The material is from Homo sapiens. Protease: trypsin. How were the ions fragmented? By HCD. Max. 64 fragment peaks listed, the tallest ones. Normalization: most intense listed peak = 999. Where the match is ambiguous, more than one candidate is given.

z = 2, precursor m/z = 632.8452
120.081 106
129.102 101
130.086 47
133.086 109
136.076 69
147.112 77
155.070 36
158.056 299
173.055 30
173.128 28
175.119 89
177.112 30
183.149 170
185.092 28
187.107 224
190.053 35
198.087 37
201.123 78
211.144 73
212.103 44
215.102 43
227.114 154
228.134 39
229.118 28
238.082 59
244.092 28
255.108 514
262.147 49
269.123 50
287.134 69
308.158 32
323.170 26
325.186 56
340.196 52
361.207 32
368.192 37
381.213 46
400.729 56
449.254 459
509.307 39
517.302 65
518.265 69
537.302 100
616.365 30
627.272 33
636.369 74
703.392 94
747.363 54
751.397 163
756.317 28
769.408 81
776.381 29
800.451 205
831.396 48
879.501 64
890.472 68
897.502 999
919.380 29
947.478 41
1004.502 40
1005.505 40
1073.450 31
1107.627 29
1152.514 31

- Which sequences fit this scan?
  [Carbamyl]-NPLPPSVGVVDK (99%)

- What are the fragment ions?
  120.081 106 unassigned
129.102 101 y1-H2O
130.086 47 y1-NH3
133.086 109 unassigned
136.076 69 unassigned
147.112 77 y1
155.070 36 unassigned
158.056 299 b1
173.055 30 unassigned
173.128 28 unassigned
175.119 89 unassigned
177.112 30 unassigned
183.149 170 int PL-CO
185.092 28 int PS
187.107 224 int SV
190.053 35 unassigned
198.087 37 unassigned
201.123 78 unassigned
211.144 73 int PL
212.103 44 unassigned
215.102 43 int VD
227.114 154 a2
228.134 39 unassigned
229.118 28 unassigned
238.082 59 b2-NH3
244.092 28 unassigned
255.108 514 b2
262.147 49 unassigned
269.123 50 unassigned
287.134 69 unassigned
308.158 32 unassigned
323.170 26 unassigned
325.186 56 unassigned
340.196 52 a3
361.207 32 y3
368.192 37 b3
381.213 46 int PPSV
400.729 56 y8++
449.254 459 y9++
509.307 39 unassigned
517.302 65 unassigned
518.265 69 unassigned
537.302 100 int PPSVGV
616.365 30 y6
627.272 33 unassigned
636.369 74 unassigned
703.392 94 y7
747.363 54 unassigned
751.397 163 unassigned
756.317 28 unassigned
769.408 81 unassigned
776.381 29 unassigned
800.451 205 y8
831.396 48 unassigned
879.501 64 unassigned
890.472 68 unassigned
897.502 999 y9
919.380 29 unassigned
947.478 41 unassigned
1004.502 40 unassigned
1005.505 40 unassigned
1073.450 31 unassigned
1107.627 29 unassigned
1152.514 31 unassigned